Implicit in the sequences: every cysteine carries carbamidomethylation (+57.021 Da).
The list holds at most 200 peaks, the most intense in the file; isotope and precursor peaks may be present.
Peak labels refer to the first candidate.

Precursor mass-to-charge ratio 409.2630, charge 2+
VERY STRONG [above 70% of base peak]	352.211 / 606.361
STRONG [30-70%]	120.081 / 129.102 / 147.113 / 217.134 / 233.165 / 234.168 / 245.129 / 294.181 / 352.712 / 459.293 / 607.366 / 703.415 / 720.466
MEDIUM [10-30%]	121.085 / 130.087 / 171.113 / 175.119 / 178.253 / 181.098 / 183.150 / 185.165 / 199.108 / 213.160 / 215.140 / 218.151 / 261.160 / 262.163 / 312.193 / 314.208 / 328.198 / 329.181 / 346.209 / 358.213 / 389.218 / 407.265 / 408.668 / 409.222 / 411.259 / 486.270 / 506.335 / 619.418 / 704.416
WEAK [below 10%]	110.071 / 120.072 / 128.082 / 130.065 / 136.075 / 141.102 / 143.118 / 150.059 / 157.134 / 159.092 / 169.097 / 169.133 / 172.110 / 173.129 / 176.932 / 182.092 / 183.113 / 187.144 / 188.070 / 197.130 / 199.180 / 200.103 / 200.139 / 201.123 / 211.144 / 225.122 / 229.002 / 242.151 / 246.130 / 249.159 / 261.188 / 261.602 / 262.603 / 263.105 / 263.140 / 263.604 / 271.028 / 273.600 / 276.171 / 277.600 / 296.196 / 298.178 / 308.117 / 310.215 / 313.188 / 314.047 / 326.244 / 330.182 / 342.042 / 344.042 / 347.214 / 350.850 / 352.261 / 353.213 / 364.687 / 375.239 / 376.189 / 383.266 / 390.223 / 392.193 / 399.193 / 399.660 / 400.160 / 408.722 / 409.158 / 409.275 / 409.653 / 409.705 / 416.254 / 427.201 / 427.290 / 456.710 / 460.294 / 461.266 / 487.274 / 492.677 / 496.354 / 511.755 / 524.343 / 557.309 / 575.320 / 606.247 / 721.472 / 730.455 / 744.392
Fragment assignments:
147.113 → y1 +K
294.181 → y2 +F
407.265 → y3 +I
506.335 → y4 +V
619.418 → y5 +L
310.215 → y5^2
720.466 → y6 +T
199.108 → b2 +PT
312.193 → b3 +L
411.259 → b4 +V
524.343 → b5 +I
129.102 → y1-18
130.087 → y1-17
276.171 → y2-18
181.098 → b2-18
171.113 → a2
383.266 → a4
296.196 → internal-TLV-18
314.208 → internal-TLV
326.244 → internal-LVI
427.290 → internal-TLVI
120.081 → immonium F
721.472 → y6 M+1
Best hit: PTLVIFK
Estimated confidence: very high
Elemental formula: C41H68N8O9
Theoretical neutral mass: 816.5109 Da
Explained intensity: 27%
Backbone bonds with an ion: 6 of 6
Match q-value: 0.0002
Peptide ends: one end was not made by the enzyme
Order not shown by the fragments: none

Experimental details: Sample source (organism): Moorella thermoacetica ATCC 39073. Conditions of this sample: strain: ATCC 39073. Digest: trypsin. The instrument was Orbitrap Fusion Lumos, and the fragmentation method was HCD.